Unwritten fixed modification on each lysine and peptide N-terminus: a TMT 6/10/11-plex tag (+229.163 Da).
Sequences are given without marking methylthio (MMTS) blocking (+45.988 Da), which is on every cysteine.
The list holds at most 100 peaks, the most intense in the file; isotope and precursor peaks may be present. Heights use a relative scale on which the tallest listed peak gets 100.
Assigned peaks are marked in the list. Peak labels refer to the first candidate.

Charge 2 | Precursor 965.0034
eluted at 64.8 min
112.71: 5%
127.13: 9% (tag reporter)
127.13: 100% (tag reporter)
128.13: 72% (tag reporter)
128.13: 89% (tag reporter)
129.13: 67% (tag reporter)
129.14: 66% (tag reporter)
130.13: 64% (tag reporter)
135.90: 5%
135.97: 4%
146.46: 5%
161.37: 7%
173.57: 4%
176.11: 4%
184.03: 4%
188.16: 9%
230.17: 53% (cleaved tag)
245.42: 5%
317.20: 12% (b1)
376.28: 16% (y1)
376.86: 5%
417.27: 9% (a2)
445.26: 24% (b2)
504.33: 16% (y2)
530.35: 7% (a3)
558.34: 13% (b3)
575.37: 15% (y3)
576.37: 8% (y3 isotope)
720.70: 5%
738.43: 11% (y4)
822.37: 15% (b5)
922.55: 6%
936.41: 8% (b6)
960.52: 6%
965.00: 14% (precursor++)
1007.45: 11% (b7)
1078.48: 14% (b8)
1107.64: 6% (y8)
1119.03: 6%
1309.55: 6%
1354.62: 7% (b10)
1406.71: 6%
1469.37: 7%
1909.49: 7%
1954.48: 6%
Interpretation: SQICDNAALYAQK
Assignment confidence: 99%
Also possible: n/a
Modifications: only the fixed ones; Molecular formula: C77[13C]8H139N19[15N]2O25S2; Theoretical neutral mass: 1927.9901 Da; Mass error: +1.1 ppm; Intensity explained: 87%; Cleavages seen: 11 of 12; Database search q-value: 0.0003; Protein's organism: Oryctolagus cuniculus; Residues the ladder does not order: C4-D5

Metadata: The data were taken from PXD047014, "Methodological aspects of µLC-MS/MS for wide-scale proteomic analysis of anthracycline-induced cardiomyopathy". In terms of species, the sample is from Oryctolagus cuniculus. Recorded for this sample: strain: New Zealand White; material: left ventricular myocardium; tmt channels: daunorubicin-treated and saline control, 3 animals each. Proteins were subjected to digestion with trypsin. The mass spectrometer used was Q Exactive, with HCD as the fragmentation method.